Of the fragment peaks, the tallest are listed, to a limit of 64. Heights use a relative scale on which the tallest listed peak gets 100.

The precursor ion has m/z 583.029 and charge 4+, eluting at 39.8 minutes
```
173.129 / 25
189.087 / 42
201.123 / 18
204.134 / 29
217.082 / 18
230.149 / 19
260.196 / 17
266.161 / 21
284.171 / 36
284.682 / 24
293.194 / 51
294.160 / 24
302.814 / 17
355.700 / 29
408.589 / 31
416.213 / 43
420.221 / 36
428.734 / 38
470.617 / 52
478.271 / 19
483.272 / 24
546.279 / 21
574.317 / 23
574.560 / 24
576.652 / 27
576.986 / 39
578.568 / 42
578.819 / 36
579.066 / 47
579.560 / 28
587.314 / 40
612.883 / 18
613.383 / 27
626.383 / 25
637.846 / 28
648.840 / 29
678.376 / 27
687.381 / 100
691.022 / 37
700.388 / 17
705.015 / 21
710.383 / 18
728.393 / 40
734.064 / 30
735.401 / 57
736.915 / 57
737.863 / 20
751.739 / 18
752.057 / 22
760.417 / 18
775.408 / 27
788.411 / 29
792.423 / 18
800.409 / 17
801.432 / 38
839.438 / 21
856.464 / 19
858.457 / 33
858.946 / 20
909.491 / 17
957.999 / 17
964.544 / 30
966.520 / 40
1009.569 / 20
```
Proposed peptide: SEDGFGTKDVTTPGHSTPVPDGK [uncertain]
Observed mass: 2328.087 Da
Peak assignments:
189.087  a2
204.134  y2
217.082  b2
416.213  y4
546.279  y11++
705.015  y21+++
800.409  y8

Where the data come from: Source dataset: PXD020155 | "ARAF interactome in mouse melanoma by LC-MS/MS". Biological source: Mus musculus. Experimental condition: strain: NRAS-mutated mouse melanoma cells; material: cultured melanoma cells; medium: HAM F-12 with 10% fetal bovine serum; extract: anti-ARAF immunoprecipitation, on-bead tryptic digest. Proteolysis was carried out with trypsin. Note that the data were acquired on Q Exactive HF-X with HCD fragmentation.